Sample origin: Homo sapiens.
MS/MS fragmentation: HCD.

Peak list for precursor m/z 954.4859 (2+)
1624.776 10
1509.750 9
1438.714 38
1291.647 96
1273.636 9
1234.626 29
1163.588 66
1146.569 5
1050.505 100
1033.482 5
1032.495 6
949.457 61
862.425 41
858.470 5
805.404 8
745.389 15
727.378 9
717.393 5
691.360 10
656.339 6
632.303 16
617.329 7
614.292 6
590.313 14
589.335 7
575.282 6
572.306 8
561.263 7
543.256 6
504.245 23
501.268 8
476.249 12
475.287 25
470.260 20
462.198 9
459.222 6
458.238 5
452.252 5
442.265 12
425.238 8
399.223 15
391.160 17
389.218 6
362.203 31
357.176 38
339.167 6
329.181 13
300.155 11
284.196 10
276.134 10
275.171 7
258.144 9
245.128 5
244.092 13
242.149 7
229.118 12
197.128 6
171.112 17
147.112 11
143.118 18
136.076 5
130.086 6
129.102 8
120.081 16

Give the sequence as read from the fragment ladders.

The precursor at m/z 954.4859 with charge 2+ has a neutral mass of 1906.957 Da.

y series read C-terminus first; origin at water plus a proton (19.018):
y1 147.112: +128.094 = K
y2 275.171: +128.059 = Q
y3 362.203: +87.032 = S
y4 475.287: +113.084 = L/I
y5 590.313: +115.026 = D
y6 691.360: +101.047 = T
y7 805.404: +114.044 = N
y8 862.425: +57.021 = G
y9 949.457: +87.032 = S
y10 1050.505: +101.048 = T
y11 1163.588: +113.083 = L/I
y12 1234.626: +71.038 = A
y13 1291.647: +57.021 = G
y14 1438.714: +147.067 = F
y15 1509.750: +71.036 = A
y16 1624.776: +115.026 = D
From the final y ion to the full peptide (MH+): 283.19 = a gap (residues unknown)

b ladder, read from the N-terminal end, beginning with a proton (1.007):
b2 171.112: +170.105 = a gap that could be A + V, or G + L/I
b3 284.196: +113.084 = L/I
b4 399.223: +115.027 = D
b5 470.260: +71.037 = A
b6 617.329: +147.069 = F
b ion 745.389: +128.060 = a gap that could be Q, or A + G
b ion 858.470: +113.081 = L/I

What the steps support is [gap 170.105]LDAFGALTSGNTDLSQK; they leave the rest open. L is written for L/I.

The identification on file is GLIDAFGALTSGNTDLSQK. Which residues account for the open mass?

170.105: GL, 170.106 by calculation
The whole peptide comes to 1906.964 Da, against 1906.957 measured.

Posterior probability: 0.99
Fragment assignments: y10 = 1050.505, y13 = 1291.647, y11 = 1163.588, y9 = 949.457, y8 = 862.425, y14 = 1438.714, y3 = 362.203, y12 = 1234.626, y4 = 475.287, b5 = 470.260, a2 = 143.118, DAFG internal = 391.160, b2 = 171.112, imm. F = 120.081, b4 = 399.223, b8 = 745.389, y5 = 590.313, LSQ internal = 329.181, a5 = 442.265, ID internal = 229.118, IDA internal = 300.155, y1 = 147.112, y16 = 1624.776, AFG internal = 276.134, y6 = 691.360, b3 = 284.196, y2-NH3 = 258.144, b8-H2O = 727.378, y13-H2O = 1273.636, y15 = 1509.750, y5-H2O = 572.306, y7 = 805.404, y1-H2O = 129.102, y2 = 275.171, b6 = 617.329, a6 = 589.335, GAL internal = 242.149, y10-H2O = 1032.495, b7-H2O = 656.339, FGAL internal = 389.218, y1-NH3 = 130.086, y11-NH3 = 1146.569, b5-H2O = 452.252, y10-NH3 = 1033.482, a8 = 717.393, b9 = 858.470